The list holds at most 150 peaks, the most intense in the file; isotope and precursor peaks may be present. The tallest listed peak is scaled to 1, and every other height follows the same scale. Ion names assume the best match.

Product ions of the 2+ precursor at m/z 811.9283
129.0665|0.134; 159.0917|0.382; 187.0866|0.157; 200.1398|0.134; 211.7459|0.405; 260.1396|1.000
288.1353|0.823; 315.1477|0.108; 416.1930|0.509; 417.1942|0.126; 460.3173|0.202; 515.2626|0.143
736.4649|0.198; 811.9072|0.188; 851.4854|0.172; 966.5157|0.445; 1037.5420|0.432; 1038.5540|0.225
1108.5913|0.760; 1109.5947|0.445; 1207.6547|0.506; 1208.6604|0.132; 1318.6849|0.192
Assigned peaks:
y4 460.3173
y6 +YL 736.4649
y7 +D 851.4854
y8 +N[+0.9840] 966.5157
y9 +A 1037.5420
y10 +A 1108.5913
y11 +V 1207.6547
b2 +TW 288.1353
b3 +Q 416.1930
b4 +V 515.2626
y12-NH3 1318.6849
a2 260.1396
internal WQ 315.1477
immonium W 159.0917
b3 13C 417.1942
y9 13C 1038.5540
y10 13C 1109.5947
y11 13C 1208.6604
Top hit: TWQVAAN[+0.9840]DYLSLLK, 99%
Monoisotopic mass: 1621.8352 Da
Explained intensity: 87%
Bonds covered: 8 of 13
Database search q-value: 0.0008
Protein's organism: Brucella abortus
Observed mass: 1621.842 Da
Order not shown by the fragments: T1-W2, Y9-L10, S11-K14

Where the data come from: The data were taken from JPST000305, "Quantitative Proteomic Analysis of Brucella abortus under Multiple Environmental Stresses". Sampled organism(s): Brucella abortus. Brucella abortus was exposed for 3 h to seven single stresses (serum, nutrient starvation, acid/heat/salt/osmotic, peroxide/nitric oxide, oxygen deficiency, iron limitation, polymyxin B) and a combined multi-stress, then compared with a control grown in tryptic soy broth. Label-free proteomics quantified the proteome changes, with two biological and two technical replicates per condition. The protein sample was treated with trypsin for digestion. Acquired on Q Exactive.